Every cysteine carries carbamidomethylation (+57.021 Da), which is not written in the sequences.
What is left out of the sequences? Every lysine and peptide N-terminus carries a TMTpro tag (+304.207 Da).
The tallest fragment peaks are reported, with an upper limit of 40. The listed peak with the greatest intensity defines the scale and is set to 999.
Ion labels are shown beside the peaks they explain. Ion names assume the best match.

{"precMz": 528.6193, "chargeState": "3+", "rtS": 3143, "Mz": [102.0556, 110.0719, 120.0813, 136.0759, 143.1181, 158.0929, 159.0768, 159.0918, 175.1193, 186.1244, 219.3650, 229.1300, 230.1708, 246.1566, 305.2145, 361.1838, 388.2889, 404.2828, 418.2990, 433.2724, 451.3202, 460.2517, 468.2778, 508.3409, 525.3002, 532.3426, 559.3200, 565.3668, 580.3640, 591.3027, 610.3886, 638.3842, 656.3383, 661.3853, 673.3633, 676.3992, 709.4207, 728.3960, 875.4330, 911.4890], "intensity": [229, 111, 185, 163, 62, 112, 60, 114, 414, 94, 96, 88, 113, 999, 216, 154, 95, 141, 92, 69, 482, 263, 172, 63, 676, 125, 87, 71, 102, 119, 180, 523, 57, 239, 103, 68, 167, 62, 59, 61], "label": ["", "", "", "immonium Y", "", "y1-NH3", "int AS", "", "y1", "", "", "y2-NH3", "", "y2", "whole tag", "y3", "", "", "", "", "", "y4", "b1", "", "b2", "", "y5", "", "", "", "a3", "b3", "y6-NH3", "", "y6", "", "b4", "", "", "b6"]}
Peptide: YGLASDNVVDAR 99%
Mods: only the fixed ones | Calculated mass: 1582.8276 Da | Explained intensity: 62% | Backbone bonds with an ion: 10 of 11

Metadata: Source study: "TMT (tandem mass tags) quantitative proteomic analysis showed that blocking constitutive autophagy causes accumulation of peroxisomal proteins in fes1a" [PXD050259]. Sample from Arabidopsis thaliana. Experimental condition: material: seedlings; medium: MS solid medium. Digestion of the proteins employed trypsin. Fragment spectra were generated by HCD and measured on Q Exactive HF.